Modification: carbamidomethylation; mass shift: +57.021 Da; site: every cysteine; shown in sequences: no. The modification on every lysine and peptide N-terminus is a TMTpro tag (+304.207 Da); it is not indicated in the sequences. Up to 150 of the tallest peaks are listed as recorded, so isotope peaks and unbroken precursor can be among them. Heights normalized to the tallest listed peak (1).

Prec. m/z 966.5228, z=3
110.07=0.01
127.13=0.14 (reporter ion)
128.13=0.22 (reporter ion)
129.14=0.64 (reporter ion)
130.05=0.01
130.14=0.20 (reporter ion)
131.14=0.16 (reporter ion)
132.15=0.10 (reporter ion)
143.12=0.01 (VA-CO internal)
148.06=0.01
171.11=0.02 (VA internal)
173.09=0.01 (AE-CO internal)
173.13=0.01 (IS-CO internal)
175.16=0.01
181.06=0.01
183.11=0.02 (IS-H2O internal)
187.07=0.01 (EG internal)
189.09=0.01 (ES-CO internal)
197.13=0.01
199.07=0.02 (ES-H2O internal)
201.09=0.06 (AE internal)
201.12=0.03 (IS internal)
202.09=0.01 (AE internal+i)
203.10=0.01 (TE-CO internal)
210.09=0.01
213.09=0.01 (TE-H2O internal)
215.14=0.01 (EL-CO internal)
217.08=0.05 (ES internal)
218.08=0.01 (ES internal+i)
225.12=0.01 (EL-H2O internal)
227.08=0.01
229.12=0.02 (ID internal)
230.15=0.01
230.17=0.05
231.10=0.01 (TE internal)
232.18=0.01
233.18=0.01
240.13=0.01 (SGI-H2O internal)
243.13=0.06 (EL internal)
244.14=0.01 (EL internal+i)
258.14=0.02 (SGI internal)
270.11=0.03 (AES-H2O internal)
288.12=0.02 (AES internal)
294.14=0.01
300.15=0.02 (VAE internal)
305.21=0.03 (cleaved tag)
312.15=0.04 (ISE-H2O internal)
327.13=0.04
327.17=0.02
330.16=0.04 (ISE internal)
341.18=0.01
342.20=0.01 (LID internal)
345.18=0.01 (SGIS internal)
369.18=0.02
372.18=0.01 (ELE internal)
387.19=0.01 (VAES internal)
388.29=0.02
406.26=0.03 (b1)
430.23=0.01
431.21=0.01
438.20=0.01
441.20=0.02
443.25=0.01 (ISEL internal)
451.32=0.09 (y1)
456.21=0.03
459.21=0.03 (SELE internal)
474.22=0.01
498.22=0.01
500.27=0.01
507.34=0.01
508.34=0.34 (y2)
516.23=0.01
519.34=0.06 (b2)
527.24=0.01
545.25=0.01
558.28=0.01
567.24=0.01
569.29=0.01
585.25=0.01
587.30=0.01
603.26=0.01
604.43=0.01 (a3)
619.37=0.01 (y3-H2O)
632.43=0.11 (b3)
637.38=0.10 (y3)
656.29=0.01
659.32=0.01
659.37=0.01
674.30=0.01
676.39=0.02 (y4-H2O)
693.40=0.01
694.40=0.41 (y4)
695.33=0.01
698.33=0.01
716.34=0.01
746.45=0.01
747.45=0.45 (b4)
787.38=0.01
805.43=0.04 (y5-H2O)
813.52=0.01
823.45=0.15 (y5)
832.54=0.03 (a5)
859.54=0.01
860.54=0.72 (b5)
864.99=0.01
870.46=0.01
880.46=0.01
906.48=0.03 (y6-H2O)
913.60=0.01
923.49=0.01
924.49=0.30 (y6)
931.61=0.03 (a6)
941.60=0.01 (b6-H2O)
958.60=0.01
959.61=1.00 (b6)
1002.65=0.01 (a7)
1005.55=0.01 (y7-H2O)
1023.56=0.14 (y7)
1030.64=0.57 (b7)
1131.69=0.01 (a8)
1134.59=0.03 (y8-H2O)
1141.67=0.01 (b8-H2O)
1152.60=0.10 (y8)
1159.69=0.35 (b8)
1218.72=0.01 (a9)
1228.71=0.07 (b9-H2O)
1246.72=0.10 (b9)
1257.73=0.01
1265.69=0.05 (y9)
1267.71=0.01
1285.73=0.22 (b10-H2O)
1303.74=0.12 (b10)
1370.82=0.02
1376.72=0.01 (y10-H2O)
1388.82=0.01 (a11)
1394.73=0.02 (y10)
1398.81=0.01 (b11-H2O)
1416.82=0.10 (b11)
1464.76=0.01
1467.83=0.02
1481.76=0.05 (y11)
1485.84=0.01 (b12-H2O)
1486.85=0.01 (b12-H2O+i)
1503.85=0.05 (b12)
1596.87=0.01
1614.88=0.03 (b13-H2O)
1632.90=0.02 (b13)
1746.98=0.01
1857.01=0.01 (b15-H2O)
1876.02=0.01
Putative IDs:
1. TLIDLVAESGISELEVTEGEGK	90%
Mods: only the fixed ones | Formula: C114[13C]14H215N25[15N]4O45 | Error: -10.8 ppm | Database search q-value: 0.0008 | Precursor neutral mass: 2896.547 Da | Stretches of unproven order: none

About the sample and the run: The peptides come from proteins digested with trypsin. Data acquired on Orbitrap Exploris 480. Peaks come from MaxQuant's processed lists, in which most multiply charged fragments are given as 1+.